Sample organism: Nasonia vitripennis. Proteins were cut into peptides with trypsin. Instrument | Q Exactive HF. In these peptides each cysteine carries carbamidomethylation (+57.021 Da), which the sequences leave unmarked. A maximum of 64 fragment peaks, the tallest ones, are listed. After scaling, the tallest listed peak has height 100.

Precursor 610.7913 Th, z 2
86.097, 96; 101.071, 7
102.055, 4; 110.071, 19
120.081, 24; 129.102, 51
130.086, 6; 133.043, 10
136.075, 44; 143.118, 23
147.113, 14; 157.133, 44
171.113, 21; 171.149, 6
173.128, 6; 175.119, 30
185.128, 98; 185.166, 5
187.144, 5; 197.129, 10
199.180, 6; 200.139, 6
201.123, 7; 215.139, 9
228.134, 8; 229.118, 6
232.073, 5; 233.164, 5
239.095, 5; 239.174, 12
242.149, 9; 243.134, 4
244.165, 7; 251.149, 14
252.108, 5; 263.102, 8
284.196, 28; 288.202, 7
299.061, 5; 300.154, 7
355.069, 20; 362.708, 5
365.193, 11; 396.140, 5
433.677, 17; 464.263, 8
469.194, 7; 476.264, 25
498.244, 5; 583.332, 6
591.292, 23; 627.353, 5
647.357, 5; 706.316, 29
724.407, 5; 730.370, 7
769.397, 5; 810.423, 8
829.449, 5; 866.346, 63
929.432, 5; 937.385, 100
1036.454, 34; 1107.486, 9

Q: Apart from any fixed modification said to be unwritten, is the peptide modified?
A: None to report.

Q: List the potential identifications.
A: LAVACDDGMIR
P(correct): 99%

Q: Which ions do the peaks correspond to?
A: 86.097 (immonium L/I), 133.043 (immonium C(cam)), 143.118 (internal AV-28), 157.133 (a(2)), 171.113 (internal AV), 175.119 (y(1)), 185.128 (b(2)), 232.073 (internal AC), 242.149 (internal AVA), 284.196 (b(3)), 288.202 (y(2)), 433.677 (y(7)^2), 469.194 (y(8)^2), 476.264 (y(4)), 591.292 (y(5)), 706.316 (y(6)), 866.346 (y(7)), 937.385 (y(8)), 1036.454 (y(9)), 1107.486 (y(10))

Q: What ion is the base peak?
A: The peak at m/z 937.385 is the ion y(8), which here means the last 8 residues (ACDDGMIR), charge 1+.

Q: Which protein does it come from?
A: Coronin (A0A7M7HA28), residues 839 to 849 (other genes whose proteins hold it: 3).

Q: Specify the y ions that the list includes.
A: y1, y2, y4, y5, y6, y7, y8, y9 and y10.

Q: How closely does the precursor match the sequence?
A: From the calculated m/z, 610.7917, an error of -0.7 ppm follows.